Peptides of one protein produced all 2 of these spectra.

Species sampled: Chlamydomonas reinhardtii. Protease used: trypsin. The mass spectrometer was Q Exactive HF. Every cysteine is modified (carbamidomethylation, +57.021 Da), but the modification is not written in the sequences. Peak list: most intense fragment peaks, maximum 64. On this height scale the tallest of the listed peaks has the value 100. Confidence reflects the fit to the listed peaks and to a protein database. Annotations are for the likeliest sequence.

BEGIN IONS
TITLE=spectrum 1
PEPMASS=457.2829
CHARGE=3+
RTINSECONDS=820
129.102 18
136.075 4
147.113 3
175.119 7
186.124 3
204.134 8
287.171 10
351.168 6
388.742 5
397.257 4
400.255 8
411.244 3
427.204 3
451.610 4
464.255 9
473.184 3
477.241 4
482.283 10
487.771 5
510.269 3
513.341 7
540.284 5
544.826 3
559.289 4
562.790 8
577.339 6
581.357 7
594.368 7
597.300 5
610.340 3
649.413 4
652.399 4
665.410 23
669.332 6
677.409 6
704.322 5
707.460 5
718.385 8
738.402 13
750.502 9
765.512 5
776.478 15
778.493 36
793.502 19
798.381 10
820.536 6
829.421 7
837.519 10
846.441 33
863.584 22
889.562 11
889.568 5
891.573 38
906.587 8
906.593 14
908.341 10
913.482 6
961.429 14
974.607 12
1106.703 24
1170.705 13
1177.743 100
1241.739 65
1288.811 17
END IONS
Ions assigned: 147.113 [y1] | 204.134 [y2] | 351.168 [y3] | 464.255 [y4] | 577.339 [y5] | 1170.705 [y11] | 1241.739 [y12] | 793.502 [b8] | 397.257 [b8(2+)] | 906.587 [b9] | 129.102 [y1-18] | 186.124 [y2-18] | 287.171 [y3-64] | 400.255 [y4-64] | 513.341 [y5-64] | 837.519 [y9-64] | 1106.703 [y11-64] | 1177.743 [y12-64] | 677.409 [b7-17] | 776.478 [b8-17] | 388.742 [b8-17(2+)] | 889.562 [b9-17] | 765.512 [a8] | 451.610 [p-17(3+)]
Proposed peptide: KALRPGAVILM[Oxidation]GK (confident)

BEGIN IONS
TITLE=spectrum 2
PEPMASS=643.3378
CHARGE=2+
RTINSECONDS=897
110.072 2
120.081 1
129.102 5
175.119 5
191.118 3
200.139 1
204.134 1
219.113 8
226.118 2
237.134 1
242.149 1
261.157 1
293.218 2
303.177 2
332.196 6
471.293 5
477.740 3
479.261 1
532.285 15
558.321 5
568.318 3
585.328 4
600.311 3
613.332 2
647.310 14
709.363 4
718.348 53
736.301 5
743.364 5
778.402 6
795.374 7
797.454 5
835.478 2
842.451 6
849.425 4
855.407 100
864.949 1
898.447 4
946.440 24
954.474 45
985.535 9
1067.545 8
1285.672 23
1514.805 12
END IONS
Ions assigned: 175.119 [y1] | 532.285 [y5] | 647.310 [y6] | 718.348 [y7] | 855.407 [y8] | 954.474 [y9] | 477.740 [y9(2+)] | 219.113 [b2] | 332.196 [b3] | 568.318 [b5] | 191.118 [a2] | 1285.672 [p] | 237.134 [int VH] | 261.157 [int FI] | 110.072 [imm. H] | 120.081 [imm. F]
Proposed peptide: AFIVHADNVGSR (confident)

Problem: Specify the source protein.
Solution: 60S acidic ribosomal protein P0 (CHLRE_12g520500v5, A8J5Z0).

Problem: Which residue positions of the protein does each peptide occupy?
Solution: AFIVHADNVGSR (28-39), KALRPGAVILMGK (46-58).

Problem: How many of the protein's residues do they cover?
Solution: Together they cover 25 out of 320 residues (8%).